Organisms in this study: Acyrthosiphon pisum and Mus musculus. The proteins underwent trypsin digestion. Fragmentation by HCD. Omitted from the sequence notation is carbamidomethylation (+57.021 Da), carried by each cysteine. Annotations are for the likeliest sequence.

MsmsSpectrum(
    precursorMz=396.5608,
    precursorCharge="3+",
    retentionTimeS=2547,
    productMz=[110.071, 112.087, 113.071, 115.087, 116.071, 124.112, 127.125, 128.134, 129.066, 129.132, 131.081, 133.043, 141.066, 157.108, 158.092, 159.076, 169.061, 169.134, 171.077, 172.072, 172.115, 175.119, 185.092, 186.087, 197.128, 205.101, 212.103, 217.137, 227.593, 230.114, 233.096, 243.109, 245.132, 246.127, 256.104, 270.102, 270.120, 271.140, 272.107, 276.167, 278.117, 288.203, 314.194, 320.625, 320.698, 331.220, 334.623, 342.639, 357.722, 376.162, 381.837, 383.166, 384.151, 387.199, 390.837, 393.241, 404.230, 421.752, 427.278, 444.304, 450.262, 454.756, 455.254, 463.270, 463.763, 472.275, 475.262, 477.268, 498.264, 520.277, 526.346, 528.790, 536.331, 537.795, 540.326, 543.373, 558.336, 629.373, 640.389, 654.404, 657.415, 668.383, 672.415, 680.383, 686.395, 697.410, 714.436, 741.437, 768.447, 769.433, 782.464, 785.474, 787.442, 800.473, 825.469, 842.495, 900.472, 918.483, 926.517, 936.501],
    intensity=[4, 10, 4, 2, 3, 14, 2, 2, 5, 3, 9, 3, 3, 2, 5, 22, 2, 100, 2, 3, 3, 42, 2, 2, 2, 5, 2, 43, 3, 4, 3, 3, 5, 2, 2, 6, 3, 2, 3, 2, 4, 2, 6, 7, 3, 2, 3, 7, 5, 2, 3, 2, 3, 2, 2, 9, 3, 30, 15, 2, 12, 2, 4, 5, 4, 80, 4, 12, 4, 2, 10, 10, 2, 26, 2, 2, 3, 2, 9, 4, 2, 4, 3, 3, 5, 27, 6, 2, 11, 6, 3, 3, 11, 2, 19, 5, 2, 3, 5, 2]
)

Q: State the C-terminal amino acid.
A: Arginine (R)

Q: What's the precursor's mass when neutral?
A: Subtract 1.00728 from the m/z and multiply the result by 3: 1186.661 Da.

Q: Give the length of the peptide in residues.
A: 11 residues.

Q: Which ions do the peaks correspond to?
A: 112.087 = imm R-NH3, 129.066 = int. GA, 131.081 = int. TG-CO, 141.066 = int. TG-H2O, 157.108 = y1-H2O+, 158.092 = y1-NH3+, 159.076 = int. TG, 172.072 = int. GN, 175.119 = y1+, 186.087 = int. GAG, 205.101 = int. MT-CO, 212.103 = int. TGA-H2O, 217.137 = a2+, 230.114 = int. TGA, 233.096 = int. MT, 243.109 = int. AGN, 245.132 = b2+, 271.140 = int. GNV, 314.194 = y2-NH3+, 320.698 = y5-NH3++, 331.220 = y2+, 357.722 = y6++, 393.241 = y7++, 421.752 = y8++, 427.278 = y3-NH3+, 444.304 = y3+, 463.270 = y9-H2O++, 463.763 = y9-NH3++, 472.275 = y9++, 526.346 = y4-NH3+, 528.790 = y10-H2O++, 537.795 = y10++, 543.373 = y4+, 640.389 = y5-NH3+, 657.415 = y5+, 697.410 = y6-NH3+, 714.436 = y6+, 768.447 = y7-NH3+, 785.474 = y7+, 825.469 = y8-NH3+, 842.495 = y8+, 926.517 = y9-NH3+

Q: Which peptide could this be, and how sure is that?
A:
  LMTGAGNVLRR, probability 0.99